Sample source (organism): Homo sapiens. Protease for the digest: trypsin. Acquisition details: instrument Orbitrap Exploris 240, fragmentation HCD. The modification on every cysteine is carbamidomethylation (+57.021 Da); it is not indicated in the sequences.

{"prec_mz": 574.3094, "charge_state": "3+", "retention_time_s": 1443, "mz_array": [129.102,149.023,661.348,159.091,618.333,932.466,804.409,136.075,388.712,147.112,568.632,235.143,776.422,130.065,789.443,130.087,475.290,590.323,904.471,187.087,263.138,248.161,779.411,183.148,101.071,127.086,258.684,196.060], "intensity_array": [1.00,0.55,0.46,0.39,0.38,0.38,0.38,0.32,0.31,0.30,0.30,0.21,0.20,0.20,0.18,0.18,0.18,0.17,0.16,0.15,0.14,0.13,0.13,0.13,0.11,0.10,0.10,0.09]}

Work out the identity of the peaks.
101.071 is immonium Q, 129.102 is y1-18, 130.087 is y1-17, 136.075 is immonium Y, 147.112 is y1, 159.091 is immonium W, 235.143 is a2, 248.161 is y2, 263.138 is b2, 475.290 is y4, 568.632 is parent-17(3+), 618.333 is b5, 661.348 is y6, 776.422 is a6, 789.443 is y7, 804.409 is b6, 904.471 is a7, 932.466 is b7

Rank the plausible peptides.
YVRQAWQKADINTK - confident

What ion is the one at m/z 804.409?
For m/z 804.409, the assignment is b6: the first 6 residues (YVRQAW), charge 1+.